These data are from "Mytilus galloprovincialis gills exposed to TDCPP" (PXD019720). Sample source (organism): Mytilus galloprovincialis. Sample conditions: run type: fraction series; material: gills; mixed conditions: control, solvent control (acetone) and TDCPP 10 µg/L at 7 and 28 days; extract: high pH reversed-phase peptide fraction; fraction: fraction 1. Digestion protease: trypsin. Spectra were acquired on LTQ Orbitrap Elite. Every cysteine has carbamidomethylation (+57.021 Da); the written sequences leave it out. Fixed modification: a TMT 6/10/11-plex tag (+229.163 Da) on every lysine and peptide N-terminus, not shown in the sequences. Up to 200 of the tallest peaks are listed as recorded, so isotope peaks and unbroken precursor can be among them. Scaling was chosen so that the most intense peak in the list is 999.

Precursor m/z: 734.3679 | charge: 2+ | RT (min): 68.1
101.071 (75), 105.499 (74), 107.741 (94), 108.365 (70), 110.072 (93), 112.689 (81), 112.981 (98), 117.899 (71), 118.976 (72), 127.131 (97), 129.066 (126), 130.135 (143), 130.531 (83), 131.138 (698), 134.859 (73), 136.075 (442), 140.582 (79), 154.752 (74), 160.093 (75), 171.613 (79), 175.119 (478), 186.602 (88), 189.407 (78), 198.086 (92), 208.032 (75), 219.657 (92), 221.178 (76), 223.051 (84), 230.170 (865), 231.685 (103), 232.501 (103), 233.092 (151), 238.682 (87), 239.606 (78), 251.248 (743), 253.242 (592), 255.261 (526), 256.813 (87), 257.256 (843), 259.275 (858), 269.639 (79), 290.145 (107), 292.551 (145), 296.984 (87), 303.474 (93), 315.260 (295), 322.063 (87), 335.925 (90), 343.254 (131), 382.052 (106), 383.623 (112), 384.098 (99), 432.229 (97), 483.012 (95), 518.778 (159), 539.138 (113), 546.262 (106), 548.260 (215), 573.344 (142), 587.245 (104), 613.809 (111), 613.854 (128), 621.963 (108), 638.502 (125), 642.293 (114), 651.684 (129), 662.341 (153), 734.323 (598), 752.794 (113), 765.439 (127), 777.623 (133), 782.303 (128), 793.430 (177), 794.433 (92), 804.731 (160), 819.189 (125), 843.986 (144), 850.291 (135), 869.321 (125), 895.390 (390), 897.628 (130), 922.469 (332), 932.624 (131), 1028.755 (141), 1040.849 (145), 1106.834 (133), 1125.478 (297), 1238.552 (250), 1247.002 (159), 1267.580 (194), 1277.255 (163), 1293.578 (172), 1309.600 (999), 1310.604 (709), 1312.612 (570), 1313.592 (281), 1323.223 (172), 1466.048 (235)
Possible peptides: {"ITEGYEQQDR": "99%"}
Elemental formula: C59[13C]4H99N16[15N]O23
Monoisotopic mass: 1466.7204 Da
Precursor mass error: +0.6 ppm
Backbone bonds with an ion: 6 of 9
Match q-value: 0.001
Source protein: CARD domain-containing protein (MGAL_10B080107, A0A8B6H7U0)
Protein positions: 548-557
Organism: Mytilus galloprovincialis
Peak annotations: immonium Q 101.071, tag reporter 127.131, tag reporter 130.135, tag reporter 131.138, immonium Y 136.075, y1+ 175.119, intact tag 230.170, y2+ 290.145, a1+ 315.260, b1+ 343.254, y4+ 546.262, b3+ 573.344, b5+ 793.430, b5+ isotope 794.433, y7+ 895.390, b6+ 922.469, y9+ 1125.478